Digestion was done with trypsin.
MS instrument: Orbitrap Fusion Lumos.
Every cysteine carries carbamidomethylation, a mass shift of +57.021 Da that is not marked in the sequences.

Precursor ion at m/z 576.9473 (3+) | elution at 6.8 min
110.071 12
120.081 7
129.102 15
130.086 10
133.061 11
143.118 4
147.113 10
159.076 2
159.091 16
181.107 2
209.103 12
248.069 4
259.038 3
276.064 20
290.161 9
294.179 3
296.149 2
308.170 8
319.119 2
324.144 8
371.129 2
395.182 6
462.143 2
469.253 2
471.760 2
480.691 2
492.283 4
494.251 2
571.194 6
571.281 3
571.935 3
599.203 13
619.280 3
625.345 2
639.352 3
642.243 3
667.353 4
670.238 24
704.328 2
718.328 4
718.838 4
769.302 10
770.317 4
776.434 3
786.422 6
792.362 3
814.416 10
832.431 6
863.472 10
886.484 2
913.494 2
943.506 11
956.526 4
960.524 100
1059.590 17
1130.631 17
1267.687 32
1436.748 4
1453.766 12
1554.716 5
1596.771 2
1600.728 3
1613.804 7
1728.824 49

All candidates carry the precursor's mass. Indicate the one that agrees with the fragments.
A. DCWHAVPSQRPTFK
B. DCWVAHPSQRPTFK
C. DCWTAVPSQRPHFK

Option: A; peptide: DCWHAVPSQRPTFK. b and y ions matched: 18 for A, 14 for B and 8 for C.

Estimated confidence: secure
Peak labels: y8 = 960.524 | parent = 1728.824 | y11 = 1267.687 | b5 = 670.238 | b2 = 276.064 | y10 = 1130.631 | y9 = 1059.590 | imm. W = 159.091 | y1-H2O = 129.102 | b4 = 599.203 | internal HA = 209.103 | y12 = 1453.766 | imm. H = 110.071 | y8-NH3 = 943.506 | y1 = 147.113 | b6 = 769.302 | y7 = 863.472 | y1-NH3 = 130.086 | internal WH = 324.144 | internal HAV = 308.170 | imm. F = 120.081 | y13 = 1613.804 | internal WHA = 395.182 | a2 = 248.069 | b12++ = 718.328 | y12-NH3 = 1436.748 | internal PSQRPT = 667.353 | y4 = 492.283 | y2 = 294.179 | y6 = 776.434 | a5 = 642.243 | b10++ = 619.280 | internal HA-CO = 181.107 | y13-NH3 = 1596.771 | internal WHAV = 494.251 | y11-H2O++ = 625.345 | internal WH-CO = 296.149 | y8-H2O++ = 471.760 | internal PSQR = 469.253 | b3 = 462.143